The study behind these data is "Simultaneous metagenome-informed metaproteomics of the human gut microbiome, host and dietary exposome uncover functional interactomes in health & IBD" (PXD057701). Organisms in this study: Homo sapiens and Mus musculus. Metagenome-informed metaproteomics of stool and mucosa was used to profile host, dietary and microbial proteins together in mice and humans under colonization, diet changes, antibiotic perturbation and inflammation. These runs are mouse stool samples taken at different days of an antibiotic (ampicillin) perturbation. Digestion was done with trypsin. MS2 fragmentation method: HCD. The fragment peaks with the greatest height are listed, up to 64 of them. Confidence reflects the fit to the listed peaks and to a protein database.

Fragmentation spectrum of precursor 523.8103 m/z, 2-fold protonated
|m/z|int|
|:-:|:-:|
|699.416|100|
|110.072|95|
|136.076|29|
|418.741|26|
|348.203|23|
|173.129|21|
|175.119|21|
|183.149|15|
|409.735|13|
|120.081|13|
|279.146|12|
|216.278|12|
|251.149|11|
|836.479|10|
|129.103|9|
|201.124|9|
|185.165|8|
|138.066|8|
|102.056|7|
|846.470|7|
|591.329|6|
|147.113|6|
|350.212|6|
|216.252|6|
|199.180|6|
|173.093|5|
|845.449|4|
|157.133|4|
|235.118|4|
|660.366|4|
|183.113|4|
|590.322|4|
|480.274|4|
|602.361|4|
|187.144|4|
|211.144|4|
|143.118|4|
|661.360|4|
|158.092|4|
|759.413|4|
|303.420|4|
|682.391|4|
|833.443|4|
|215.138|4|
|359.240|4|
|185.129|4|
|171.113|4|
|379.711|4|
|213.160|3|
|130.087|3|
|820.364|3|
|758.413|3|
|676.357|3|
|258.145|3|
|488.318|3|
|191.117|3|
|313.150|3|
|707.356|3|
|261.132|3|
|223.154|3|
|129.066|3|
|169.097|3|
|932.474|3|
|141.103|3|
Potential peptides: {"PLHPNTVLR": "near certain"}
Modifications: none; Chemical formula: C47H79N15O12; Precursor mass error: +2.7 ppm; Matched intensity: 64%; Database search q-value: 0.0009; Observed mass: 1045.606 Da; Termini: one end was not made by the enzyme; Stretches of unproven order: P1-L2, T6-V7
Peak identities:
- y1, 175.119
- y4, 488.318
- y5, 602.361
- y6, 699.416
- y6 2+, 350.212
- y7, 836.479
- y7 2+, 418.741
- b2, 211.144
- b3, 348.203
- b7, 759.413
- y1-NH3, 158.092
- y6-NH3, 682.391
- y7-H2O 2+, 409.735
- a2, 183.149
- int(TV-CO), 173.129
- int(TV-H2O), 183.113
- int(VL-CO), 185.165
- int(TV), 201.124
- int(VL), 213.160
- int(LH-CO), 223.154
- int(HP), 235.118
- int(LH), 251.149
- int(PNT), 313.150
- immonium H, 110.072